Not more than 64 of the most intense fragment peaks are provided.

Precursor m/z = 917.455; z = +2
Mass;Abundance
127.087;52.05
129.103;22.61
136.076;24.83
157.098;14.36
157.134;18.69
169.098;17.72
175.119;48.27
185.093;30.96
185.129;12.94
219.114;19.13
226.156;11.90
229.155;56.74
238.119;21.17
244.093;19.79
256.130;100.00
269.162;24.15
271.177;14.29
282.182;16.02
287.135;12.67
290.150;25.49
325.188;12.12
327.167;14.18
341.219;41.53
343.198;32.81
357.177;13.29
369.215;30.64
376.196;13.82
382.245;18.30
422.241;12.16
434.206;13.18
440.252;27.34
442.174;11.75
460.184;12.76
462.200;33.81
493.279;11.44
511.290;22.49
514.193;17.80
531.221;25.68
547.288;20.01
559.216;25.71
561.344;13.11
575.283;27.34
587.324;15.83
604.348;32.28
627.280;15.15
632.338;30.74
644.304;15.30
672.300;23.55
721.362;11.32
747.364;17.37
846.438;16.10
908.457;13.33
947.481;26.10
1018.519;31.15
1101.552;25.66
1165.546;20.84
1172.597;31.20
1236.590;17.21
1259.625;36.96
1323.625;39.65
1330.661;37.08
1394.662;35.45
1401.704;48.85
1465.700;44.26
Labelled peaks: 175.119 y1, 376.196 y4, 846.438 y8, 947.481 y9, 1018.519 y10, 1165.546 y11, 1236.590 y12, 1323.625 y13, 1394.662 y14, 1465.700 y15, 185.093 b2, 256.130 b3, 369.215 b4, 440.252 b5, 511.290 b6, 1101.552 y11-CH4SO, 1172.597 y12-CH4SO, 1259.625 y13-CH4SO, 1330.661 y14-CH4SO, 1401.704 y15-CH4SO, 238.119 b3-H2O, 422.241 b5-H2O, 493.279 b6-H2O, 157.098 a2, 341.219 a4, 908.457 parent-H2O 2+, 282.182 int(PAI), 343.198 int(IAAS)
First choice: SPAIAASAM[Oxidation]ATLDELSGGR (prob. 99%)
Modifications: oxidation on M9; Calculated mass: 1832.8938 Da; Share of listed intensity explained: 53%; Bonds covered: 12 of 18; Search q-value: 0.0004; Source protein: 5,10-methylenetetrahydromethanopterin reductase (mer, A6VI45); Taxon: Methanococcus maripaludis; Observed mass: 1832.895 Da

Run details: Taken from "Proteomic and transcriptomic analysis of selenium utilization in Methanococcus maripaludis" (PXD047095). The sample under study is from Methanococcus maripaludis. The study asks which genes and proteins of the methanogenic archaeon Methanococcus maripaludis respond to selenium supply. Five replicate cultures grown with selenite (culture 0) were serially passaged eight times in selenium-free medium (cultures 1 to 8), and the proteome and transcriptome of selenium-adequate and selenium-depleted cells were compared. Selenium sources and putative transporter mutants were further tested with a reporter strain. The sample: strain: JJ (DSM 2067); genome: CP026606; material: cells; medium: McSe medium. The protein sample was treated with trypsin for digestion. Precursors were fragmented using HCD; instrument: Q Exactive.